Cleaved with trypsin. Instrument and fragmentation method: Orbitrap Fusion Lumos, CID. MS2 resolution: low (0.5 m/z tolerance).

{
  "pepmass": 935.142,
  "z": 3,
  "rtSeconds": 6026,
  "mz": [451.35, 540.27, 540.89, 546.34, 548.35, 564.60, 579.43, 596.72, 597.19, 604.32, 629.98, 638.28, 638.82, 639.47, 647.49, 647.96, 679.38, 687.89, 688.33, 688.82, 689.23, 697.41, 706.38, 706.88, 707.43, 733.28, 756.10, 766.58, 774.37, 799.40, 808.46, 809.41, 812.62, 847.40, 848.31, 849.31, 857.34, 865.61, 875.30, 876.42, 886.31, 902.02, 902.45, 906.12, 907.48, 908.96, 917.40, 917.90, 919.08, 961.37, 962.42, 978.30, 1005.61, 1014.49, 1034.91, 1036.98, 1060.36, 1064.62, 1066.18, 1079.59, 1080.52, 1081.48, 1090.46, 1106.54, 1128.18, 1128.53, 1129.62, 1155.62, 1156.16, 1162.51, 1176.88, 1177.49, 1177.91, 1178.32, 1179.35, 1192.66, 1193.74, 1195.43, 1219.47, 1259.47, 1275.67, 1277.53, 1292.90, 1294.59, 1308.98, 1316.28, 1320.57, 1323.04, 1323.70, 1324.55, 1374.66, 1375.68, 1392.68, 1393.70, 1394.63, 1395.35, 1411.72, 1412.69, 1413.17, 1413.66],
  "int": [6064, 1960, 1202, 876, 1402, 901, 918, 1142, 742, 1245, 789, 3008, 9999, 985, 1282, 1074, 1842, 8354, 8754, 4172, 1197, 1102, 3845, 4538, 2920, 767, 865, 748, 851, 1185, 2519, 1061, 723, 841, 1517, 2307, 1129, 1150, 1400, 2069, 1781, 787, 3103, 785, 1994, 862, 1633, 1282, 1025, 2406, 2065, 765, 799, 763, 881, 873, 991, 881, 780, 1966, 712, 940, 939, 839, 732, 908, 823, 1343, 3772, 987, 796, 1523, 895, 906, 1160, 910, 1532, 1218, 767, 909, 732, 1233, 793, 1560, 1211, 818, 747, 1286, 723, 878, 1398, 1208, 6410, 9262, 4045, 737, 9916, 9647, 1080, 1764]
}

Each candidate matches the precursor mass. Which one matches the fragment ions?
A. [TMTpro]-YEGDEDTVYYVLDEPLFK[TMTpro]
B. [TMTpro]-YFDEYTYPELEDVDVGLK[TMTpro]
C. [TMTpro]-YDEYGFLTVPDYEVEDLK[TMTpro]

(C)
b and y ions that find a matching peak: 3 for A, 3 for B and 13 for C.

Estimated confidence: 99%
Fragment ions: 451.35 [y1]; 546.34 [y2-H2O]; 679.38 [y3]; 687.89 [b9-H2O(2+)]; 706.38 [y9(2+)]; 756.10 [y10(2+)]; 808.46 [y4]; 809.41 [y4+i]; 847.40 [a4]; 875.30 [b4]; 907.48 [y5]; 1192.66 [b7]; 1275.67 [b8-H2O]; 1374.66 [b9-H2O]; 1375.68 [b9-H2O+i]; 1392.68 [b9]; 1411.72 [y9]; 1412.69 [y9+i]